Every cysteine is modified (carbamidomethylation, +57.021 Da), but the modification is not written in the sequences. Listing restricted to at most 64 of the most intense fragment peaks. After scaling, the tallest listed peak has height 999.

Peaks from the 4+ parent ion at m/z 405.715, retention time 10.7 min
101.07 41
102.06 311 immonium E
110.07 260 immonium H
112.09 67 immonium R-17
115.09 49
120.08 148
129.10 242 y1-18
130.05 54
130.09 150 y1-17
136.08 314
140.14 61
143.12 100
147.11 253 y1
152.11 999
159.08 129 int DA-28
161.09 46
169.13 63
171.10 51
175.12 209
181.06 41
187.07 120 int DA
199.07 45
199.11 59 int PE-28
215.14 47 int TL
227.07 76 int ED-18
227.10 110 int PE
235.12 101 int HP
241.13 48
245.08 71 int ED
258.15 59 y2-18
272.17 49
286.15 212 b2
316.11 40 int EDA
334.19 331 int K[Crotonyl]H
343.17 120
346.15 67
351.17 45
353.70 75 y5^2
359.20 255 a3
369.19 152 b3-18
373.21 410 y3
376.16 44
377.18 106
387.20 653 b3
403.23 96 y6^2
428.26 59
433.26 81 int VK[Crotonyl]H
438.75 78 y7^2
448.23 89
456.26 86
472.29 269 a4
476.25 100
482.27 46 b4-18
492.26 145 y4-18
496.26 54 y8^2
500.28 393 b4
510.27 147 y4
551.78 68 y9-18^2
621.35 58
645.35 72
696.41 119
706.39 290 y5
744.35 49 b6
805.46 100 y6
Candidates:
* RETLEDAVK[Crotonyl]HPEK (prob. 99%)
Mods: crotonylation on K9
Theoretical neutral mass: 1618.8315 Da
Bond coverage: 10 of 12
Taxon: Escherichia coli
Order not shown by the fragments: R1-E2, P11-E12

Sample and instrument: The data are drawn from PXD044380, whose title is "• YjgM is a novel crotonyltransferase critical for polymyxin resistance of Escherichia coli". In terms of species, the sample is from Escherichia coli. Experimental condition: material: whole-cell protein; genotype: wild type; extract: crotonyl-lysine peptide enrichment. Peptides were generated by digestion with trypsin. Fragment spectra were generated by HCD and measured on Q Exactive.